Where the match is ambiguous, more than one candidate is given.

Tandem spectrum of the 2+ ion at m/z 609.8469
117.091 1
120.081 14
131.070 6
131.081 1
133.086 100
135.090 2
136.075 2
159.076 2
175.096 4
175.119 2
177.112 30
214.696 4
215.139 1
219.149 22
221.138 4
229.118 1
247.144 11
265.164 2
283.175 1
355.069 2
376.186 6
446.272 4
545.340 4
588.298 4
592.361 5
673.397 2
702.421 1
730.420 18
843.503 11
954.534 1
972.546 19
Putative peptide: FVELGQVSAIR (99%)
Chemical formula: C55H91N15O16; Theoretical neutral mass: 1217.6768 Da; Mass error: +2.0 ppm; Cleavages seen: 7 of 10; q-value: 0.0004; Source protein: Phycobiliprotein ApcE (apcE, Q55544); Protein's organism: Synechocystis sp.; Neutral mass: 1217.679 Da; Order not fixed by the main ion series: F1-V2, S8-I10
Fragment annotation: 175.119 y1, 446.272 y4, 545.340 y5, 673.397 y6, 730.420 y7, 843.503 y8, 972.546 y9, 247.144 b2, 376.186 b3, 954.534 y9-H2O, 219.149 a2, 120.081 imm F

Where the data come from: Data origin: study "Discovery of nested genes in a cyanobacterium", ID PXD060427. In terms of species, the sample is from Synechocystis sp. PCC 6803. The study combined ribosome profiling and deep proteomics to identify nested genes in the cyanobacterium Synechocystis sp. PCC 6803. FLAG-tagged proteins, including nested-gene products and their host-gene products, with sfGFP-FLAG as control, were expressed from a rhamnose-inducible plasmid and subjected to anti-FLAG co-immunoprecipitation in triplicate. Sample conditions: strain: PCC 6803 wild type; material: cells; genotype: wild type carrying rhamnose-inducible FLAG-tagged protein plasmid; medium: CD medium, high-density cultivation; time: 24 h after rhamnose induction; extract: anti-FLAG co-immunoprecipitation eluate. The peptides result from digestion with trypsin. MS used: Q Exactive HF. The software merged each recognised isotope cluster into one peak at charge 1.